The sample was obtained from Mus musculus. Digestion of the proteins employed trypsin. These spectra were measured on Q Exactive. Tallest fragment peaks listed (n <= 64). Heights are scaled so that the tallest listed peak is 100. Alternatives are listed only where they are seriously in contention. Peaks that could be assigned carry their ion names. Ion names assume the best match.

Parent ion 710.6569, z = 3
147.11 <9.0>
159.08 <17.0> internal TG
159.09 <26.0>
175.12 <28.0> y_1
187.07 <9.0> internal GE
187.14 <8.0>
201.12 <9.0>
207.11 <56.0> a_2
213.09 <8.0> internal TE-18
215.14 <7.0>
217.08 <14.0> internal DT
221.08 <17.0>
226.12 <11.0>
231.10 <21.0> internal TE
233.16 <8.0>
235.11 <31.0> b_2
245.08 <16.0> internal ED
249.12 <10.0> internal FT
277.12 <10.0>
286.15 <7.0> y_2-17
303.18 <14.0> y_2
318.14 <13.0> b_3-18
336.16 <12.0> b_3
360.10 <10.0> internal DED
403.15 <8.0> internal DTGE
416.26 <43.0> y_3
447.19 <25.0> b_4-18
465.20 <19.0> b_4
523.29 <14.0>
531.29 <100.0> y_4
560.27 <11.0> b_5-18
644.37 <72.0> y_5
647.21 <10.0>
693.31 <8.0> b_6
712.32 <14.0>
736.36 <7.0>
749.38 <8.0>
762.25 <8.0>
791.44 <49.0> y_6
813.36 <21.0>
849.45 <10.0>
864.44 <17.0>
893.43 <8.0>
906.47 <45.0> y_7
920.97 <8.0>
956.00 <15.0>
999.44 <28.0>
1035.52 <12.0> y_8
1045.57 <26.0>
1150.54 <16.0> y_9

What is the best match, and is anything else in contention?
SFTEIDTGEDEDFLDLQR
ID confidence: secure, 99%